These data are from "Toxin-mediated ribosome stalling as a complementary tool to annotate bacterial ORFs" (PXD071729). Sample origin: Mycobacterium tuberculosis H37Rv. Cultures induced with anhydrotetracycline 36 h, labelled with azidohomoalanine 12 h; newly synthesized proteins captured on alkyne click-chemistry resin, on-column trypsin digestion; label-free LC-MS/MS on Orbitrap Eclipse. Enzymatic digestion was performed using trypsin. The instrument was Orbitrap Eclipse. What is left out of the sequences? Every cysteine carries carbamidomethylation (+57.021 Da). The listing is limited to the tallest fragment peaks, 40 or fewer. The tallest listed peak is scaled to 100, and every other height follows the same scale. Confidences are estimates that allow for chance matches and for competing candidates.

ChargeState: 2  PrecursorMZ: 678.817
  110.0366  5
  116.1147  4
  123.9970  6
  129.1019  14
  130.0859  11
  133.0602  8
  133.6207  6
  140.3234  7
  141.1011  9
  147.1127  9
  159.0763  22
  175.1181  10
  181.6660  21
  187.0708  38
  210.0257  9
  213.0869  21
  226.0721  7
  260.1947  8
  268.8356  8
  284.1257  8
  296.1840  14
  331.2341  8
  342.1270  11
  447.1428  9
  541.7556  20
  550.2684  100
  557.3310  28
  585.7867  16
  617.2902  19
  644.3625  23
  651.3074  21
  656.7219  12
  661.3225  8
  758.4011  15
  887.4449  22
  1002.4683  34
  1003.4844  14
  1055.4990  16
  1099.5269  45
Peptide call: GEAPDENSPEAIK
Chance of being right: 99%
PTMs: none | Molecular formula: C56H89N15O24 | Calculated monoisotopic mass: 1355.6205 Da | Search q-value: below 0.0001 | From protein: Methionine synthase (metH, O33259) | Protein's organism: Mycobacterium tuberculosis | Stretches of unproven order: G1-E2, P9-E10
Marked peaks: 129.1019: y1-H2O, 130.0859: y1-NH3, 147.1127: y1, 159.0763: a2, 187.0708: b2, 213.0869: int PD, 260.1947: y2, 284.1257: int APD, 331.2341: y3, 342.1270: int PDE, 541.7556: y10-NH3++, 550.2684: y10++, 557.3310: y5, 585.7867: y11++, 644.3625: y6, 758.4011: y7, 887.4449: y8, 1002.4683: y9, 1099.5269: y10